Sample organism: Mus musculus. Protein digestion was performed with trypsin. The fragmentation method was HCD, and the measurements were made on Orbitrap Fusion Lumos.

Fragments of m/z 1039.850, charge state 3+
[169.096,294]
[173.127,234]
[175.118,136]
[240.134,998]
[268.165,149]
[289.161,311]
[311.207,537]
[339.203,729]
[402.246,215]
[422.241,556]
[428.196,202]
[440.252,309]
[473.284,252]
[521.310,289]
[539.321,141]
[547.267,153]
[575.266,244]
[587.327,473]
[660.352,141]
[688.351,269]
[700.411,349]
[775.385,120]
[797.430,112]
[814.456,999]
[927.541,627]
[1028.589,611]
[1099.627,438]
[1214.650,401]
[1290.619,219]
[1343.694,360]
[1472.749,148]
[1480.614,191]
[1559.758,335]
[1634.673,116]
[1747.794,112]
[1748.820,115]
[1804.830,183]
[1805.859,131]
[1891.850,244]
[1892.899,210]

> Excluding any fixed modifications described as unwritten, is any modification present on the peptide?
Reportable modification: yes; carbamidomethylation on C10.

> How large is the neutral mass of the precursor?
Multiplying (m/z − 1.00728) by 3 gives a neutral mass of 3116.528 Da.

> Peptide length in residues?
30 amino acid residues.

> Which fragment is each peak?
175.12 = y1+, 289.16 = y2+, 402.25 = y3+, 473.28 = y4+, 587.33 = y5+, 700.41 = y6+, 814.46 = y7+, 927.54 = y8+, 1028.59 = y9+, 1099.63 = y10+, 1214.65 = y11+, 1343.69 = y12+, 1472.75 = y13+, 1559.76 = y14+, 1804.83 = y17+, 440.25 = b5+, 539.32 = b6+, 797.43 = y7-NH3+, 422.24 = b5-H2O+, 521.31 = b6-H2O+, 173.13 = a2+, 169.10 = internal PA, 240.13 = internal PAA, 268.17 = internal VPA, 339.20 = internal VPAA, 428.20 = internal PGIC[Carbamidomethyl], 575.27 = internal PGIC[Carbamidomethyl]F, 688.35 = internal PGIC[Carbamidomethyl]FL

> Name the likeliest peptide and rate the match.
TVPAAVPGIC[Carbamidomethyl]FLSGGMSEEDATLNLNAINR (99%)

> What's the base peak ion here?
The peak at m/z 814.456 belongs to y7+, i.e. the last 7 residues (NLNAINR), charge 1+.

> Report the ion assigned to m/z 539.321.
Identity of m/z 539.321: b6+ - the first 6 residues (TVPAAV), charge 1+.

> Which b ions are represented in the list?
b5 and b6.

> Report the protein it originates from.
Fructose-bisphosphate aldolase B (Aldob, Q91Y97), residues 260 to 289.